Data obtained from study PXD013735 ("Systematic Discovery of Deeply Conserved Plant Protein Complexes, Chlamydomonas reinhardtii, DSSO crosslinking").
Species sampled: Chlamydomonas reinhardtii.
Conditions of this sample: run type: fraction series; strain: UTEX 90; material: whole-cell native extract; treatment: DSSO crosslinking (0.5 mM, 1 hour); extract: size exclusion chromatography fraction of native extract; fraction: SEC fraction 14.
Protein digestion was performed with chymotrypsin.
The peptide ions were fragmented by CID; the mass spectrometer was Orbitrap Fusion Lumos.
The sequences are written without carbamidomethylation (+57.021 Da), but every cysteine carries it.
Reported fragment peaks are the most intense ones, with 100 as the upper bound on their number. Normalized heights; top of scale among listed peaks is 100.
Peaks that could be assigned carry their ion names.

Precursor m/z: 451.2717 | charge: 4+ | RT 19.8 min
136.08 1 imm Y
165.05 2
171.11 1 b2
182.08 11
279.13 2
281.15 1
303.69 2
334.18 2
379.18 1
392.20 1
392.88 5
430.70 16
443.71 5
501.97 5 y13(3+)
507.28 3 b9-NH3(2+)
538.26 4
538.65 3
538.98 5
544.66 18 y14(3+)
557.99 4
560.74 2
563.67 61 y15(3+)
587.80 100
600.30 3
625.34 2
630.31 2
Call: IGQSQPKYKGKISRVL (low, 60%); or other (low, 40%)
Measured neutral mass: 1801.058 Da